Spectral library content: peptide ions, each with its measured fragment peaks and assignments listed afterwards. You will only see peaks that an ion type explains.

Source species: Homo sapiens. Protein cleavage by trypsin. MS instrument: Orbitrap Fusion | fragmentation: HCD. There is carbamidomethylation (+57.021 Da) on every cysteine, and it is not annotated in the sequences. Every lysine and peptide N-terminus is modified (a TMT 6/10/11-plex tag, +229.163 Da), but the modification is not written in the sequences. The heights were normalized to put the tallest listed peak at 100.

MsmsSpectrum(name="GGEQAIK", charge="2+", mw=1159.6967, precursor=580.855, ms2=[(230.170,100.00,"whole tag"),(259.196,4.42,"a(1)"),(287.192,13.11,"b(1)"),(316.216,4.03,"a(2)"),(344.212,10.98,"b(2)"),(376.275,64.56,"y(1)"),(386.166,3.51,"internal GEQA"),(445.261,14.11,"a(3)"),(473.254,28.44,"b(3)"),(489.361,26.84,"y(2)"),(560.396,22.19,"y(3)"),(571.848,3.83,"prec-H2O(2+)"),(572.342,9.33,"prec-NH3(2+)"),(573.318,9.90,"a(4)"),(601.313,43.24,"b(4)"),(644.354,17.45,"a(5)"),(671.431,5.26,"y(4)-NH3"),(672.349,63.14,"b(5)"),(688.455,12.39,"y(4)"),(757.436,9.65,"a(6)"),(785.431,30.96,"b(6)"),(817.496,5.29,"y(5)"),(874.516,9.28,"y(6)")])
Match confidence: secure, 99%

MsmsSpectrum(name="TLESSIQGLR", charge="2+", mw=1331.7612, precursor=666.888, ms2=[(158.092,29.16,"y(1)-NH3"),(175.119,80.42,"y(1)"),(230.170,100.00,"whole tag"),(271.176,10.41,"y(2)-NH3"),(303.223,20.86,"a(1)"),(328.197,13.84,"y(3)-NH3"),(331.217,37.72,"b(1)"),(345.224,11.46,"y(3)"),(444.303,18.08,"b(2)"),(456.258,10.63,"y(4)-NH3"),(573.345,24.95,"b(3)"),(657.882,13.65,"prec-H2O(2+)"),(660.374,20.12,"b(4)"),(719.411,11.55,"a(5)"),(729.397,25.35,"b(5)-H2O"),(747.407,64.52,"b(5)"),(760.430,37.11,"y(7)"),(832.500,13.13,"a(6)"),(842.484,10.31,"b(6)-H2O"),(860.493,25.08,"b(6)"),(889.473,26.35,"y(8)"),(988.549,17.22,"b(7)"),(1002.557,38.09,"y(9)"),(1045.573,20.87,"b(8)")])
Match confidence: secure, 99%